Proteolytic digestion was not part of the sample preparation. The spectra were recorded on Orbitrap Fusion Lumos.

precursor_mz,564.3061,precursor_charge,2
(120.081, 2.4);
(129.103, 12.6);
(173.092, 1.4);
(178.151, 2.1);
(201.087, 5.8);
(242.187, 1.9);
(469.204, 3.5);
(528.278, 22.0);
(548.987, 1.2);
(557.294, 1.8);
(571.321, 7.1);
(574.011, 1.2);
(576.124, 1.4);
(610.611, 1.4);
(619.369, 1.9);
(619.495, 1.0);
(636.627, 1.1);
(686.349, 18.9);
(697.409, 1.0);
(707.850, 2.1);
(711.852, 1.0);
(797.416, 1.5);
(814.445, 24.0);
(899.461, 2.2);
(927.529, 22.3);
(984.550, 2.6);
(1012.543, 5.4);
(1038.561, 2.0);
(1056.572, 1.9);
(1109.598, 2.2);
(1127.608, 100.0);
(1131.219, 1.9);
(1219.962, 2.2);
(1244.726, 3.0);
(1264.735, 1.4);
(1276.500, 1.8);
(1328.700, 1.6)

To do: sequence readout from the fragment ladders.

The 2+ precursor ion, m/z 564.3061, has neutral mass 1126.598 Da.

y series, read from the C-terminus, beginning at water plus a proton (19.018):
y? 571.321: +552.303 = a gap that this step does not resolve
y? 686.349: +115.028 = D
y? 814.445: +128.096 = K
y? 927.529: +113.084 = L/I
y? 1056.572: +129.043 = E
End of the y ladder to MH+: 71.03 = A

From a start of one proton (1.007), the b ions read from the N-terminal end:
b2 201.087: +200.080 = a gap consistent with A + E, or C + P
b? 557.294: +356.207 = a gap that this step does not resolve
b? 899.461: +342.167 = a gap consistent with R + W
b? 1012.543: +113.082 = L/I
From the last b ion to the whole peptide (MH+, less water): 97.05 = P

The steps fix AELKD(342.167 Da)LP, where a mass stands for residues that they leave open. Any L could be I.

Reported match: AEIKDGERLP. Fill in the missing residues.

GER accounts for the 342.167 gap (calc. 342.165).
Total: 1126.598 Da calculated, 1126.598 Da from the precursor.

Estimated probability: 99%
Matched peaks: 1127.608 = precursor; 814.445 = y7; 927.529 = y8; 686.349 = y6; 571.321 = y5; 201.087 = b2; 1012.543 = b9; 984.550 = a9; 899.461 = b8; 1038.561 = y9-H2O; 1056.572 = y9; 557.294 = b5; 797.416 = y7-NH3; 173.092 = a2